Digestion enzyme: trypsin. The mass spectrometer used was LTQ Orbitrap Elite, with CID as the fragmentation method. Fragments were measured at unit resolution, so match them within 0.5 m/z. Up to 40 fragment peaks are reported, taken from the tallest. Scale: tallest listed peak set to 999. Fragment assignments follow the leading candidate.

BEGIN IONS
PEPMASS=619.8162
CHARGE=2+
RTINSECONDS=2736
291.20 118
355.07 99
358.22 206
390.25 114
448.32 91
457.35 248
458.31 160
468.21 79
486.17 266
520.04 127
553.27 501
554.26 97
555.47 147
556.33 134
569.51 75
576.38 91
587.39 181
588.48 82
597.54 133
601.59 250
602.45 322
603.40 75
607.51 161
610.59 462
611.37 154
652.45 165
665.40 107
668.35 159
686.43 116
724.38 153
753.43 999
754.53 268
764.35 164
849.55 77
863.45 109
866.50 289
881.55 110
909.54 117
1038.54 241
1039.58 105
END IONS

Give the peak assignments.
753.43 = y7, 553.27 = y5, 610.59 = prec-H2O^2, 866.50 = y8, 754.53 = y7 M+1, 486.17 = b5, 587.39 = b6, 652.45 = y6, 668.35 = b7-H2O, 291.20 = y3, 686.43 = b7, 390.25 = y4, 355.07 = b4-H2O, 554.26 = y5 M+1, 588.48 = b6 M+1, 468.21 = b5-H2O

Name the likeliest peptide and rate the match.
{"AGDEITVYVGSK": "99%"}